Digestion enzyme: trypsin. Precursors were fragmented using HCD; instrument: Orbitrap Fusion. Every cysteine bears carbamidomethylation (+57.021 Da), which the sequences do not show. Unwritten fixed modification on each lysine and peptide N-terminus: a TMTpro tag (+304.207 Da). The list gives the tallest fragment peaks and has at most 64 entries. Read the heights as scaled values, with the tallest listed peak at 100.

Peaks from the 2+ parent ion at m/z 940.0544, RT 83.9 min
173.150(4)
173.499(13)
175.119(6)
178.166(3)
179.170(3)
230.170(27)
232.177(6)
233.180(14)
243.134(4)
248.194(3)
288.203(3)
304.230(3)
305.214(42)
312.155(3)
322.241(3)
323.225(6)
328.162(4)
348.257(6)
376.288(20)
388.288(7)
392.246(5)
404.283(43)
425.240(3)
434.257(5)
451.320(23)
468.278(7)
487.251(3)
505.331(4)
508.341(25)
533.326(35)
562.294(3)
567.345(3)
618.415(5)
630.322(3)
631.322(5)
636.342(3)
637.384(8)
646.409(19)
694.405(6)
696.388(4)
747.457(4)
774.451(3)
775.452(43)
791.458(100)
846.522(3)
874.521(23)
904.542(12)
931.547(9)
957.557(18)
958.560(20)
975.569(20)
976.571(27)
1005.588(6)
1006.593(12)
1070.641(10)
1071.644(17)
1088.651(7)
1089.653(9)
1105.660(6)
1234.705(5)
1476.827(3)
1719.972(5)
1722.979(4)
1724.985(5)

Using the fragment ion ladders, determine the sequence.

With m/z 940.0544 and charge 2+, the precursor has a neutral mass of 1878.094 Da.

y series read C-terminus first; origin at water plus a proton (19.018):
y1 451.320: +432.302 = K(+304.21)
y2 508.341: +57.021 = G
y3 637.384: +129.043 = E
y4 694.405: +57.021 = G
y5 791.458: +97.053 = P
y6 904.542: +113.084 = L/I
y7 1005.588: +101.046 = T
Remainder from the last y ion to MH+: 873.51 = unidentified residues

b series, read from the N-terminus, beginning at a proton (1.007):
b1 404.283: +403.276 = V with the terminal +304.21
b2 533.326: +129.043 = E
b3 646.409: +113.083 = L/I
b4 775.452: +129.043 = E
b5 874.521: +99.069 = V
b6 975.569: +101.048 = T
b7 1088.651: +113.082 = L/I

It matches VELEVTLPGEGK, which is 1878.096 Da by calculation. The masses do not tell L from I, so that choice is not read from the ladders.

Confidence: 99%
Fragment assignments: 451.320 -> y1 +K | 508.341 -> y2 +G | 637.384 -> y3 +E | 694.405 -> y4 +G | 791.458 -> y5 +P | 904.542 -> y6 +L | 1005.588 -> y7 +T | 404.283 -> b1 +V | 533.326 -> b2 +E | 646.409 -> b3 +L | 775.452 -> b4 +E | 874.521 -> b5 +V | 975.569 -> b6 +T | 1088.651 -> b7 +L | 957.557 -> b6-18 | 1070.641 -> b7-18 | 376.288 -> a1 | 505.331 -> a2 | 618.415 -> a3 | 747.457 -> a4 | 846.522 -> a5 | 931.547 -> parent-17^2 | 243.134 -> internal EL | 305.214 -> whole tag | 958.560 -> b6-18 13C